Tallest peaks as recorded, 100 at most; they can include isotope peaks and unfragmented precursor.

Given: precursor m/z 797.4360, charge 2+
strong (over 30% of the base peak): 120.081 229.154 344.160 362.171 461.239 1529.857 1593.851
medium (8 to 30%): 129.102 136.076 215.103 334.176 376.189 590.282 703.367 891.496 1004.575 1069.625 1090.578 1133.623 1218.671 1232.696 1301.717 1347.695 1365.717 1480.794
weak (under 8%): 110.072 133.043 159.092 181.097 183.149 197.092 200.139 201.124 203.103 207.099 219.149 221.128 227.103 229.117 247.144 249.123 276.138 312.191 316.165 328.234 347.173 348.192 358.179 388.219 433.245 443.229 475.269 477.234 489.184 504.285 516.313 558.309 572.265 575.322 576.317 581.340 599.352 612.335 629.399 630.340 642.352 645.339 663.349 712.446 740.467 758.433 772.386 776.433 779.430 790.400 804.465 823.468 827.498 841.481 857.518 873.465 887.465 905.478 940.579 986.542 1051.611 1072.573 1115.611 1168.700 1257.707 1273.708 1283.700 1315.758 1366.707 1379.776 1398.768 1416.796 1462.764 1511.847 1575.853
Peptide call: [Acetyl]-ATFVELSTKAKM[Oxidation]PI
Estimated confidence: fairly confident, 90%
Alternatives: none
Molecular formula: C72H120N16O22S; Mass error: +5.7 ppm; Intensity explained: 78%; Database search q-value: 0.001
Ions assigned: 1593.851 p | 229.154 y2 | 362.171 b3 | 461.239 b4 | 120.081 Imm-F | 344.160 b3-H2O | 1218.671 b11 | 1133.623 y10 | 590.282 b5 | 1365.717 b12 | 891.496 y8 | 1004.575 y9 | 1347.695 b12-H2O | 376.189 y3 | 1232.696 y11 | 215.103 b2 | 1301.717 b12-CH4SO | 334.176 a3 | 1069.625 y10-CH4SO | 1090.578 b10 | 703.367 b6 | 804.465 y7 | 575.322 y5 | 312.191 y3-CH4SO | 827.498 y8-CH4SO | 1115.611 y10-H2O | 1168.700 y11-CH4SO | 940.579 y9-CH4SO | 504.285 y4 | 197.092 b2-H2O | 1462.764 b13 | 221.128 internal TF-CO | 358.179 y3-H2O | 249.123 internal TF | 201.124 internal LS | 477.234 internal TFVE | 790.400 b7 | 229.117 internal VE | 1315.758 y12-CH4SO | 1072.573 b10-H2O | 219.149 internal FV-CO | 558.309 y10-H2O 2+ | 247.144 internal FV | 772.386 b7-H2O | 200.139 internal KA | 1398.768 b13-CH4SO | 347.173 internal AKM[Oxidation] | 740.467 y7-CH4SO | 328.234 internal KAK | 348.192 internal TFV | 443.229 b4-H2O | 475.269 internal KAKM[Oxidation] | 276.138 internal KM[Oxidation] | 433.245 a4 | 388.219 internal STKA

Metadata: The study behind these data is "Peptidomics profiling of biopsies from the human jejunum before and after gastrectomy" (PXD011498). Sample from Homo sapiens. Experimental condition: material: jejunum biopsy tissue; extract: peptides, guanidine HCl homogenate, acetonitrile precipitation, HLB solid phase extraction, reduced and alkylated. The peptides were not produced by a protease digestion step. Spectra were acquired on Q Exactive.